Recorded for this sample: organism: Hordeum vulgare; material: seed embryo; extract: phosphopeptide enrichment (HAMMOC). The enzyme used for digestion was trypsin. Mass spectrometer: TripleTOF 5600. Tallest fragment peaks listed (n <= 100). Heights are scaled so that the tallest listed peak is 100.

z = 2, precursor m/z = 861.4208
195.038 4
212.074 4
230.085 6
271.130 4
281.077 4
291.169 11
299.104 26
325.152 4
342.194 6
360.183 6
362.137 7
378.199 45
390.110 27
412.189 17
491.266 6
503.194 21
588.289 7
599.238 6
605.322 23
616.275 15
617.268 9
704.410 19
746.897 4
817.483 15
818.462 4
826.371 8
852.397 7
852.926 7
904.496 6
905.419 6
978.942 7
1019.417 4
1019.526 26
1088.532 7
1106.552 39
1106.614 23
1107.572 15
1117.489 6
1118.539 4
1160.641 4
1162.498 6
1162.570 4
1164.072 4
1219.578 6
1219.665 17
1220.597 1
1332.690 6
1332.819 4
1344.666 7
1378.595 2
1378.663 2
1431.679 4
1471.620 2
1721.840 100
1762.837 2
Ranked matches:
* DNC(cam)LLSDSIVNISSGK [99%]
PTMs: carbamidomethylation on C3
Chemical formula: C70H120N20O28S
Bond coverage: 10 of 15
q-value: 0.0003
Observed mass: 1720.827 Da
Residues the ladder does not order: D1-N2, I9-V10, N11-I12, S14-K16
Interpreted peaks:
291.169	y3
360.183	y4-H2O
378.199	y4
390.110	b3
503.194	b4
588.289	y6-NH3
599.238	b5-NH3
605.322	y6
616.275	b5
746.897	y14(2+)
817.483	y8
904.496	y9
1019.526	y10
1106.552	y11
1219.665	y12
1344.666	b12
1431.679	b13
1721.840	prec